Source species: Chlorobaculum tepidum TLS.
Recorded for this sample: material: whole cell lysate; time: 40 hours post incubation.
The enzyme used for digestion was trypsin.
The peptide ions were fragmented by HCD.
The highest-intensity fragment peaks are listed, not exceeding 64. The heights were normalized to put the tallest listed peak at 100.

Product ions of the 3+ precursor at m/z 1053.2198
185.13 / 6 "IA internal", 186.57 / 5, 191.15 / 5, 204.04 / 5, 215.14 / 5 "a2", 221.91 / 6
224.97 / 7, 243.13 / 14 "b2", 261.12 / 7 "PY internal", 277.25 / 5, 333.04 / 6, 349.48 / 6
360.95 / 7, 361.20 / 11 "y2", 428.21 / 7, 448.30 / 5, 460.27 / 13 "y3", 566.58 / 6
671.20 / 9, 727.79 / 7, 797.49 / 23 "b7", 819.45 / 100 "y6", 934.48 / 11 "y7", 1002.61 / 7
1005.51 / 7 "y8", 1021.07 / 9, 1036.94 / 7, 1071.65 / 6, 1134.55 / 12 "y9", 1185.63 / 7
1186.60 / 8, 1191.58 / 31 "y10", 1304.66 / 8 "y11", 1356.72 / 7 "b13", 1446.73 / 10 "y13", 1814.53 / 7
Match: ELIALTRPGNSGFAGQVAALGEADPYVVWR, 0.90
Monoisotopic mass: 3156.6356 Da
Mass error: +0.6 ppm
Intensity explained: 66%
Backbone bonds with an ion: 12 of 29
Source protein: Carotenoid phi-ring synthase (crtU, Q8KFK3)
Position in protein: 449-478
Protein's organism: Chlorobaculum tepidum
Measured neutral mass: 3156.638 Da
Residues the ladder does not order: E1-L2, I3-R7, P8-F13, A14-V17, P25-V27, W29-R30